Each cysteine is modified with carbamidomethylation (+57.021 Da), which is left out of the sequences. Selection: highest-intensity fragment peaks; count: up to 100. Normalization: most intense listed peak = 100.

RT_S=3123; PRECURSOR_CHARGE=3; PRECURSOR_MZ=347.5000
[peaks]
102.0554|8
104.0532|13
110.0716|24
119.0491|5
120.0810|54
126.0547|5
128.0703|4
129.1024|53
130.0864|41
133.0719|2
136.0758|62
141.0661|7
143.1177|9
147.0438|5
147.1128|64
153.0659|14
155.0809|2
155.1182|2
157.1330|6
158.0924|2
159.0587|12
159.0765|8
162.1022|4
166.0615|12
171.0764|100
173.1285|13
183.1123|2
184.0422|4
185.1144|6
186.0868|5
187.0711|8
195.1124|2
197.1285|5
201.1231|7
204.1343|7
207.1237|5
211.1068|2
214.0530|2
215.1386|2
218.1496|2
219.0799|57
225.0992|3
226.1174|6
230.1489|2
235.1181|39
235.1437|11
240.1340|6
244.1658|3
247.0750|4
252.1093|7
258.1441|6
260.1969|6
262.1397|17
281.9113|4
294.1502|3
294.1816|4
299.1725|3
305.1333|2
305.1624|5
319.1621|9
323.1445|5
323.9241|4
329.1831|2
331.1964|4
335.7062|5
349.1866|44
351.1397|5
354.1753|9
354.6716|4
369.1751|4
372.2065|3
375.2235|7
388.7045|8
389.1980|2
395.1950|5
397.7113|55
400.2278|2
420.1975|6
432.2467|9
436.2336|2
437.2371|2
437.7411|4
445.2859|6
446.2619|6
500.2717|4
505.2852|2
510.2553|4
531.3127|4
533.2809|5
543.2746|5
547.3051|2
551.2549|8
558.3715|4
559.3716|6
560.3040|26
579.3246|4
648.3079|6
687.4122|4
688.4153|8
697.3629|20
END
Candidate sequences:
* DMPHNALDK (prob. 99%)
Modified residues: none; Chemical formula: C43H69N13O15S; Monoisotopic mass: 1039.4757 Da; Mass error: +2.4 ppm; Bonds covered: 7 of 8; Precursor neutral mass: 1039.478 Da
Labelled peaks: y1 +K = 147.1128 | y2 +D = 262.1397 | y3 +L = 375.2235 | y4 +A = 446.2619 | y5 +N = 560.3040 | y6 +H = 697.3629 | y6 2+ = 349.1866 | y7 2+ +P = 397.7113 | b2 +DM = 247.0750 | y1-H2O = 129.1024 | y1-NH3 = 130.0864 | y5-NH3 = 543.2746 | y7-H2O 2+ = 388.7045 | y7-NH3 2+ = 389.1980 | a2 = 219.0799 | int(NAL) = 299.1725 | int(HNA) = 323.1445 | int(PHNA) = 420.1975 | int(HNAL) = 436.2336 | int(PHNAL) = 533.2809 | int(PHNALD) = 648.3079 | Imm-M = 104.0532 | Imm-H = 110.0716

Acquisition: The analysed material came from Homo sapiens. Conditions of this sample: material: colorectal tissue, microdissected cells (FFPE); clinical group: adenoma. enzyme=trypsin. MS/MS fragmentation: HCD.